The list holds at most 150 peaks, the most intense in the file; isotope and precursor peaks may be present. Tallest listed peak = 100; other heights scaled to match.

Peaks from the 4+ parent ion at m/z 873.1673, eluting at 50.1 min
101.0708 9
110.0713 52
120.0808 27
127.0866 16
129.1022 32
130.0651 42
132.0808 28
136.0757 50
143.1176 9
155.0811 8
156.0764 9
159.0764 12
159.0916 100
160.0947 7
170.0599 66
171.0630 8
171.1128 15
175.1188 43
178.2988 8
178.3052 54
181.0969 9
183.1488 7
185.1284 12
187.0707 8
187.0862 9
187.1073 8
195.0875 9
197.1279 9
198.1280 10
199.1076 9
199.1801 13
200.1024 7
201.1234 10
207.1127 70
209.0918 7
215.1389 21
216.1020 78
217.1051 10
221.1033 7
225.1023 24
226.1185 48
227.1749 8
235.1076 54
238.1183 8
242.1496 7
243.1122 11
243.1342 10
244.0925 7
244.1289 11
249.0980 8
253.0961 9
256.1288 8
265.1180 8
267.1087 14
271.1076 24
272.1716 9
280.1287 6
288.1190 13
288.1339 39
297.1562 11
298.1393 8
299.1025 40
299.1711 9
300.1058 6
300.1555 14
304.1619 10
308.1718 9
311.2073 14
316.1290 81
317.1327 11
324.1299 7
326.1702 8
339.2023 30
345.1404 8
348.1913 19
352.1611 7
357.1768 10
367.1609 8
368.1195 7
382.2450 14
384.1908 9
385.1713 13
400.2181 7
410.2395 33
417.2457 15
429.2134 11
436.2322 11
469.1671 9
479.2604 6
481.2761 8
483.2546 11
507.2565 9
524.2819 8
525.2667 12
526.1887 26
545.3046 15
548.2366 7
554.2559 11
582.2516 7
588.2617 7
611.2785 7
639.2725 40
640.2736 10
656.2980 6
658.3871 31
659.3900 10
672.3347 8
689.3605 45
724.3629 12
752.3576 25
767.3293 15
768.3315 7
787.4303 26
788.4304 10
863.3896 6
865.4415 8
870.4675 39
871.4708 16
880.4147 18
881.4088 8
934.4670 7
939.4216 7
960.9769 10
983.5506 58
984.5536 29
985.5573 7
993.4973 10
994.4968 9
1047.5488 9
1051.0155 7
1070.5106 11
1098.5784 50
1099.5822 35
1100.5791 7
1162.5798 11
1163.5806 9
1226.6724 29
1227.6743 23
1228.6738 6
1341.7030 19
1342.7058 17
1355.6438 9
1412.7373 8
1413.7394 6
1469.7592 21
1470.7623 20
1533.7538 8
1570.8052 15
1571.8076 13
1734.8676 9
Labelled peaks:
mz,ion
175.1188,y1
304.1619,y2
417.2457,y3
545.3046,y4
658.3871,y5
787.4303,y6
934.4670,y7
1047.5488,y8
524.2819,y8++
1162.5798,y9
1533.7538,y13
316.1290,b2
429.2134,b3
400.2181,y3-NH3
870.4675,y7-CH4SO
983.5506,y8-CH4SO
1098.5784,y9-CH4SO
1226.6724,y10-CH4SO
1341.7030,y11-CH4SO
1412.7373,y12-CH4SO
1469.7592,y13-CH4SO
1570.8052,y14-CH4SO
288.1339,a2
238.1183,internal-PTG-H2O
244.0925,internal-GAD
256.1288,internal-PTG
288.1190,internal-TGE
299.1711,internal-GIQ
308.1718,internal-HGI
324.1299,internal-EHG
339.2023,internal-IQP
345.1404,internal-TGAD
384.1908,internal-QPTG
385.1713,internal-PTGE
436.2322,internal-HGIQ
469.1671,internal-SDEH
548.2366,internal-PTGEY
101.0708,immonium Q
110.0713,immonium H
136.0757,immonium Y
159.0916,immonium W
160.0947,immonium W isotope
317.1327,b2 isotope
659.3900,y5 isotope
788.4304,y6 isotope
871.4708,y7-CH4SO isotope
984.5536,y8-CH4SO isotope
985.5573,y8-CH4SO 2nd isotope
1099.5822,y9-CH4SO isotope
1100.5791,y9-CH4SO 2nd isotope
1163.5806,y9 isotope
1227.6743,y10-CH4SO isotope
1228.6738,y10-CH4SO 2nd isotope
1342.7058,y11-CH4SO isotope
1413.7394,y12-CH4SO isotope
1470.7623,y13-CH4SO isotope
1571.8076,y14-CH4SO isotope
Sequence: WEIISDEHGIQPTGEYTGADKDLM[+15.9949]ELQLER
Conf.: 90%
Chemical formula: C151H233N39O54S
Precursor error: -0.1 ppm
Share of listed intensity explained: 44%
Bonds covered: 12 of 29
Protein match: Tubulin beta chain (O3P69_007050, A0AAW0V141)
Neutral mass: 3488.640 Da
Cleavage: one end was not made by the enzyme
Stretches of unproven order: W1-E2, I4-T17, G18-K21

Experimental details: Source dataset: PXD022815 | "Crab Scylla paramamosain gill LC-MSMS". The sample is from Scylla paramamosain. Digested with trypsin. Which instrument and fragmentation? Orbitrap Fusion Lumos and HCD.